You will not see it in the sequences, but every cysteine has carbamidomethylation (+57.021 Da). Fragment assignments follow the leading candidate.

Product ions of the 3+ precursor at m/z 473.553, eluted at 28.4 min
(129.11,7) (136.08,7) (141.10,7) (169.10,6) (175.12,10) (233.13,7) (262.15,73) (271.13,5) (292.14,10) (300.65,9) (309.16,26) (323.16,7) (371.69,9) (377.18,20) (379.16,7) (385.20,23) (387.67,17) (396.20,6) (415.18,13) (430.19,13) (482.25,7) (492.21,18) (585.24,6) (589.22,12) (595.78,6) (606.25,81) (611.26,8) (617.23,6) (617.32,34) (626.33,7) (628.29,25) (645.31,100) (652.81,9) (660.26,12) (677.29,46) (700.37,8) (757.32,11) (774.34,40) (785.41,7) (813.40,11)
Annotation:
175.12 → y1 +R
262.15 → y2 +S
377.18 → y3 +D
492.21 → y4 +D
606.25 → y5 +N
677.29 → y6 +A
774.34 → y7 +P
387.67 → y7^2
595.78 → y10^2 +RPY
652.81 → y11^2 +N
385.20 → b3 +NNR
482.25 → b4 +P
645.31 → b5 +Y
323.16 → b5^2
371.69 → b6^2 +P
813.40 → b7 +A
589.22 → y5-NH3
660.26 → y6-NH3
757.32 → y7-NH3
379.16 → y7-NH3^2
628.29 → b5-NH3
617.32 → a5
785.41 → a7
141.10 → internal PA-CO
169.10 → internal PA
136.08 → Y immonium
Top hit: NNRPYPANDDSR (99%)
PTMs: none | Molecular formula: C57H87N21O22 | Monoisotopic mass: 1417.6335 Da | Matched intensity: 82% | Taxon: Rhizobium etli | Measured neutral mass: 1417.637 Da

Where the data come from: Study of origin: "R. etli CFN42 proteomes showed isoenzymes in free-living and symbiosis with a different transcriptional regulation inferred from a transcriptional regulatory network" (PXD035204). The material is from Rhizobium etli CFN 42. The sample: strain: CFN42; material: bacteroids from root nodules; setting: symbiosis with Phaseolus vulgaris; time: 18 days post-inoculation. Enzyme: trypsin. Recorded with HCD fragmentation (instrument: LTQ).